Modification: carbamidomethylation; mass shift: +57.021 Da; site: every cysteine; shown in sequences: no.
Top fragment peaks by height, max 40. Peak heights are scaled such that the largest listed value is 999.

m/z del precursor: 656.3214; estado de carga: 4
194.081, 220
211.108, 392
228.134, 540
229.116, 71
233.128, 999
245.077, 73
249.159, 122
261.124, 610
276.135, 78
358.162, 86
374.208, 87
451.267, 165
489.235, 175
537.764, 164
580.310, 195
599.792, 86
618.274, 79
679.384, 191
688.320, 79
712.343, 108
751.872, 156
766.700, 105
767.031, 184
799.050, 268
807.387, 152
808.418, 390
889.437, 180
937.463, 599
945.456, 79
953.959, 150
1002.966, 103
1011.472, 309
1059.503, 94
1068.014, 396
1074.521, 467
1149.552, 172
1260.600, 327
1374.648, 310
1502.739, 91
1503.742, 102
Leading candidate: VQPYLDEFQKNWHEEVELYR (confidence 0.99)
PTMs: none; Chemical formula: C121H172N30O36; Precursor error: +0.5 ppm; Share of listed intensity explained: 93%; Backbone bonds with an ion: 15 of 19; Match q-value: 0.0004; From protein: Apolipoprotein A-I (APOA1, A0A452S0P0); Location: 120-139; Stretches of unproven order: V1-Q2, F8-Q9, L18-R20
Assigned peaks: 451.267 = y3 +LYR, 580.310 = y4 +E, 679.384 = y5 +V, 808.418 = y6 +E, 937.463 = y7 +E, 1074.521 = y8 +H, 537.764 = y8^2+, 1260.600 = y9 +W, 1374.648 = y10 +N, 1502.739 = y11 +K, 751.872 = y11^2+, 889.437 = y13^2+ +FQ, 953.959 = y14^2+ +E, 1011.472 = y15^2+ +D, 1068.014 = y16^2+ +L, 712.343 = y16^3+, 1149.552 = y17^2+ +Y, 766.700 = y17^3+, 799.050 = y18^3+ +P, 228.134 = b2 +VQ, 807.387 = y12-NH3^2+, 1002.966 = y15-NH3^2+, 1059.503 = y16-NH3^2+, 211.108 = b2-NH3, 233.128 = internal-PY-CO, 245.077 = internal-DE, 261.124 = internal-PY, 276.135 = internal-FQ, 358.162 = internal-LDE, 374.208 = internal-PYL, 489.235 = internal-PYLD, 618.274 = internal-PYLDE, 767.031 = y17^3+ 13C, 1503.742 = y11 13C

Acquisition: The sample is from Ursus arctos arctos. The sample: material: blood plasma (EDTA); extract: 50K MWCO filter permeate. Protease for the digest: trypsin. Fragmentation by HCD; spectra measured on Q Exactive HF.